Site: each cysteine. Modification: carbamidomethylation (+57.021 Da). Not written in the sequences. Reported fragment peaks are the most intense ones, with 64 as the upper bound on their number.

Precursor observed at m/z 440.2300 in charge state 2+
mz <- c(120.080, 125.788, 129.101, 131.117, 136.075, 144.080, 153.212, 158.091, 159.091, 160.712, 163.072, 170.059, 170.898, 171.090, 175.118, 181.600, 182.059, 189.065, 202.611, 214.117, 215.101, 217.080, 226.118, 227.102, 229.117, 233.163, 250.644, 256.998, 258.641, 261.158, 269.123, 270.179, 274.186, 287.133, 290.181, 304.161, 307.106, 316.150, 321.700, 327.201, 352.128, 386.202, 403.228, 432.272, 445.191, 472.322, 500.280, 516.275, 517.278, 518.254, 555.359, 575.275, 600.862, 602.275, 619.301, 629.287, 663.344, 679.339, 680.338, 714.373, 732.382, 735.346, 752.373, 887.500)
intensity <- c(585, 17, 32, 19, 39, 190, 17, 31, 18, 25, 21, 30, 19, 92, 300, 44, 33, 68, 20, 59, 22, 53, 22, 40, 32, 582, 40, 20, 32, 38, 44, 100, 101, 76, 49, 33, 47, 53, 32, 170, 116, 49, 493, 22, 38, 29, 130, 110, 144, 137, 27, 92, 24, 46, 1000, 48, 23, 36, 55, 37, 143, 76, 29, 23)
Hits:
1. FITDVER 98%
PTMs: none | Molecular formula: C39H62N10O13 | Monoisotopic mass: 878.4498 Da | Mass error: -4.9 ppm | Neutral mass: 878.445 Da | Order taken from the database: none
Peak annotations:
175.118: y1
304.161: y2
403.228: y3
518.254: y4
619.301: y5
732.382: y6
261.158: b2
158.091: y1-NH3
287.133: y2-NH3
386.202: y3-NH3
602.275: y5-NH3
714.373: y6-H2O
233.163: a2
215.101: internal DV
217.080: internal TD
229.117: internal VE
316.150: internal TDV
445.191: internal TDVE
120.080: imm. F

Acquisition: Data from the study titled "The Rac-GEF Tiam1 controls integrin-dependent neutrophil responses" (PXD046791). Material from Mus musculus was analysed. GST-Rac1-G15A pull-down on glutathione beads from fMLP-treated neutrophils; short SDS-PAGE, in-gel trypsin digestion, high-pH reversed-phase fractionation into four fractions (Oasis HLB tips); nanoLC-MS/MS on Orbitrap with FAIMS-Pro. Sample details: material: neutrophils; treatment: fMLP; bait GST-Rac1-G15A; extract: GST-Rac1-G15A pull-down, high-pH reversed-phase fractions. The protein sample was treated with trypsin for digestion. The instrument in this experiment was Orbitrap Fusion Lumos; ions were fragmented by HCD.